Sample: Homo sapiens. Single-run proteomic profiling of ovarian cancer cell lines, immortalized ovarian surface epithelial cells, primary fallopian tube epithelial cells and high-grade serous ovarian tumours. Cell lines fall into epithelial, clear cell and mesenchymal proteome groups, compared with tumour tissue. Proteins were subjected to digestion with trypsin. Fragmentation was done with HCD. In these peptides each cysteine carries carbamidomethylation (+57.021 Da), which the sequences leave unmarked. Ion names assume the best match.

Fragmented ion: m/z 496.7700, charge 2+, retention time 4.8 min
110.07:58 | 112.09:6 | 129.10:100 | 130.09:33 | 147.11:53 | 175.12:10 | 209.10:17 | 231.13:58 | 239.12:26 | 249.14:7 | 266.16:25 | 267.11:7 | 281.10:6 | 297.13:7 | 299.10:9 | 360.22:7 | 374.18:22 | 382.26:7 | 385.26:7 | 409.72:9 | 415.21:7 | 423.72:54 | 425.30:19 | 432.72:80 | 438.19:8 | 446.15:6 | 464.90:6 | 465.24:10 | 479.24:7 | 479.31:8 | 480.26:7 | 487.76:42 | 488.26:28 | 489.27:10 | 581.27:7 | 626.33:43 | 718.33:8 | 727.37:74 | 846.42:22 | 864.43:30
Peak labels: y1 +K at 147.11 | y3 +NV at 360.22 | y4 +E at 489.27 | y5 +H at 626.33 | y6 +T at 727.37 | y7 +H at 864.43 | y7++ at 432.72 | b2 +KH at 266.16 | b6++ at 374.18 | b7 +V at 846.42 | b7++ at 423.72 | y1-H2O at 129.10 | y1-NH3 at 130.09 | b2-NH3 at 249.14 | b7-NH3++ at 415.21 | precursor-H2O++ at 487.76 | precursor-NH3++ at 488.26 | internal-HT at 239.12 | immonium H at 110.07
Assignment: KHTHENVK [99%]
Monoisotopic mass: 991.5199 Da
Taxon: Homo sapiens
Neutral mass: 991.525 Da